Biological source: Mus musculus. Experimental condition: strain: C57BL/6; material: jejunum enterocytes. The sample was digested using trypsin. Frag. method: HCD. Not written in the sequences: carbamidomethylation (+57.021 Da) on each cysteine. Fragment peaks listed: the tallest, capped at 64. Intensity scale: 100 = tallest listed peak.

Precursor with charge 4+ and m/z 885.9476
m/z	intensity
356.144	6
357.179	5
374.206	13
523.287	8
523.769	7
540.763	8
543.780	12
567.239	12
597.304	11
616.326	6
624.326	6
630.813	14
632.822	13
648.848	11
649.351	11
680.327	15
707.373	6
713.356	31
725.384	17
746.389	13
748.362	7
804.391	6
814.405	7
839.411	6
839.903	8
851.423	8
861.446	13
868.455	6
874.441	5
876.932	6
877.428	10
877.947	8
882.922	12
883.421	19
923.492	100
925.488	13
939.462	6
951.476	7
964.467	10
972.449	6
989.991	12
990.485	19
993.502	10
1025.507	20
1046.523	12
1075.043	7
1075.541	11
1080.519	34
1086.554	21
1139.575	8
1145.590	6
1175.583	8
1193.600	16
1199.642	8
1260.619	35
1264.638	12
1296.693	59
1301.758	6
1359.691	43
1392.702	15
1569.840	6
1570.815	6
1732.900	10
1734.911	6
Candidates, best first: {"[-17.0265]-QSKPVTTPEEIAQVATISANGDKDIGNIISDAM[+15.9949]K": "90%"}
Mods: cyclisation to pyroglutamate on the N-terminus and oxidation on M33
Molecular formula: C150H250N40O56S
Calculated mass: 3539.7665 Da
Precursor error: -1.5 ppm
Bond coverage: 15 of 33
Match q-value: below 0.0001
Protein match: 60 kDa heat shock protein, mitochondrial (Hspd1, P63038)
Residues: 158-191
Species: Mus musculus
Order taken from the database: Q1-V5, P8-E9, A19-I25, G26-I28, S30-K34
Fragment matches: internal-PEE = 356.144, b5+ = 523.287, b10++ = 540.763, y5+ = 567.239, b11++ = 597.304, y6-CH4SO+ = 616.326, b12++ = 632.822, y6+ = 680.327, b7-H2O+ = 707.373, b7+ = 725.384, b14++ = 746.389, y16++ = 839.411, y17++ = 882.922, y17++ isotope = 883.421, y18++ = 939.462, b9+ = 951.476, y9+ = 964.467, y19++ = 989.991, y19++ isotope = 990.485, y20-CH4SO++ = 993.502, y20++ = 1025.507, y21++ = 1075.043, y21++ isotope = 1075.541, b10+ = 1080.519, b11-H2O+ = 1175.583, b11+ = 1193.600, b12+ = 1264.638, b13+ = 1392.702
Probable second peptide in the scan: LTRDDFLGQVDVPLYPLPTENPR (3+, m/z 885.80): y6+ = 713.356, b6+ = 748.362, b7+ = 861.446, y8+ = 923.492, b9+ = 1046.523, y9+ = 1086.554, b10+ = 1145.590, y10+ = 1199.642, b11+ = 1260.619, y11+ = 1296.693, b12+ = 1359.691